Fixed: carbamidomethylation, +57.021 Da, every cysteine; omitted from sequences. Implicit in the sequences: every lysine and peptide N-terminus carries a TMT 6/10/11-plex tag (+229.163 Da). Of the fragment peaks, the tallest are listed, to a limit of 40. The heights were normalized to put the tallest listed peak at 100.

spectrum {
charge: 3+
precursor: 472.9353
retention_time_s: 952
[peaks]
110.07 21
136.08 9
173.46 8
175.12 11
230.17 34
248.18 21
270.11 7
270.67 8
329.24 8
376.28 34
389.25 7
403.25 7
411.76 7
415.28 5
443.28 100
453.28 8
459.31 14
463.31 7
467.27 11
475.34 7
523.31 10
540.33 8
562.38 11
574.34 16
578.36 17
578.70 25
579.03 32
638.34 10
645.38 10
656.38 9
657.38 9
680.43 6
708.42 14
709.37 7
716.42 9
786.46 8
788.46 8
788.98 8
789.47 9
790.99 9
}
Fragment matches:
- b2, 443.28
- intact tag, 230.17
- y1, 376.28
- y3-CH4SO, 574.34
- y2-CH4SO, 459.31
- b5, 708.42
- y4-CH4SO, 645.38
- y2, 523.31
- y3, 638.34
- y5-CH4SO, 716.42
- b3, 540.33
- b1, 329.24
- y4, 709.37
- a5, 680.43
- a2, 415.28
Leading candidate: VNPPAADM[+15.9949]K
Match confidence: 99%
Runners-up: none found
Theoretical neutral mass: 1415.7848 Da; Cleavages seen: 7 of 8; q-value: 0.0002; Source protein: GLIPR1-like protein 1 (GLIPR1L1, Q6UWM5); Location: 48-56; Protein's organism: Homo sapiens

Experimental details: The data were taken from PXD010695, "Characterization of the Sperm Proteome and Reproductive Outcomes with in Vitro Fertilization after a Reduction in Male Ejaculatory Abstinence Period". The sample was sourced from Homo sapiens. Experimental condition: material: sperm from semen; clinical group: normal. Digestion was done with trypsin. The measurements used Orbitrap Fusion as the mass spectrometer and HCD for fragmentation.